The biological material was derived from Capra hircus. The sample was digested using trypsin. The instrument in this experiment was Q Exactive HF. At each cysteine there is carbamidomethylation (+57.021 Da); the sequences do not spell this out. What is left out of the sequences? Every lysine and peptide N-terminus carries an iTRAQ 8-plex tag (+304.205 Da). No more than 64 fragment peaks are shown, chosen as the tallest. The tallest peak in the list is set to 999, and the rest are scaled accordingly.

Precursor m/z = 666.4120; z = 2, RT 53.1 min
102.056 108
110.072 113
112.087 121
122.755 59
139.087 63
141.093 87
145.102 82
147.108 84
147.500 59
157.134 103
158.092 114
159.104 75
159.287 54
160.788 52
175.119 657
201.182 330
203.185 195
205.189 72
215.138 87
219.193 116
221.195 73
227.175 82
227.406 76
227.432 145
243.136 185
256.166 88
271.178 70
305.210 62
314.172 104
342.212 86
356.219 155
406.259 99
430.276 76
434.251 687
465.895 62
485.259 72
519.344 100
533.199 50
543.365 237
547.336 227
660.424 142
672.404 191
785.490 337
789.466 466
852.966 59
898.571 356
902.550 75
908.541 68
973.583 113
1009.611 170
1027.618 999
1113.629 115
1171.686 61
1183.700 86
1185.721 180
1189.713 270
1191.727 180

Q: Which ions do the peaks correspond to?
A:
434.251 → b1
175.119 → y1
789.466 → b4
898.571 → y8
785.490 → y7
543.365 → y5
547.336 → b2
672.404 → y6
243.136 → LE internal
356.219 → ILE internal
660.424 → b3
112.087 → immonium R-NH3
158.092 → y1-NH3
973.583 → b6
102.056 → immonium E
314.172 → ELA internal
519.344 → a2
406.259 → a1
256.166 → LAA internal
215.138 → LE-CO internal
342.212 → y3-NH3
227.175 → IL internal
430.276 → y4
902.550 → b5
271.178 → y2-NH3
305.210 → whole tag

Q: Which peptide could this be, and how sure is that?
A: EILELAALR
Confidence: 0.99

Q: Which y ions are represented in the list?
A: y1, y4, y5, y6, y7 and y8.

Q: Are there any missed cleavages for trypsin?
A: Missed cleavages: none.